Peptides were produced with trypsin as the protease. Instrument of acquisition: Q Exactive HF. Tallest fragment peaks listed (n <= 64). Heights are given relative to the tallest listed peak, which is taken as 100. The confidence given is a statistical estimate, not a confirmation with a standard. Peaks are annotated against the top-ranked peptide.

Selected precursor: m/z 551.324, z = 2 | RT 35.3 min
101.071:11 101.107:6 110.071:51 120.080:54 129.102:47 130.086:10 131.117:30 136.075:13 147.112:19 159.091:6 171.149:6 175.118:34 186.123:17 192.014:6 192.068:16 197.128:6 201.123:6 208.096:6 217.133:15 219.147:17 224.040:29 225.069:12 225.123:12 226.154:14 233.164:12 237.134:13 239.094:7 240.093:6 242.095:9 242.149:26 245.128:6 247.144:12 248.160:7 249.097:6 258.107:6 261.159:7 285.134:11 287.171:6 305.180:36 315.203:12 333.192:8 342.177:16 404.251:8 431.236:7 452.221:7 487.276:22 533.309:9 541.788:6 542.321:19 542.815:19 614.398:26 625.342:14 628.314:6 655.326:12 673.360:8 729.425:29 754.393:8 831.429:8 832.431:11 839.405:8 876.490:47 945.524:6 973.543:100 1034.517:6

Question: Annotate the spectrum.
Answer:
175.118  y1
614.398  y5
729.425  y6
876.490  y7
973.543  y8
487.276  y8++
226.154  b2
101.107  a1
542.321  p-H2O++
542.815  p-NH3++
120.080  imm(F)

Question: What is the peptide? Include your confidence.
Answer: {"KPFDNLLVR": "99%"}

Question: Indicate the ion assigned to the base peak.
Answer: m/z 973.543 corresponds to y8, i.e. the last 8 residues (PFDNLLVR), charge 1+.

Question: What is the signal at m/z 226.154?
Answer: m/z 226.154 corresponds to b2, i.e. the first 2 residues (KP), charge 1+.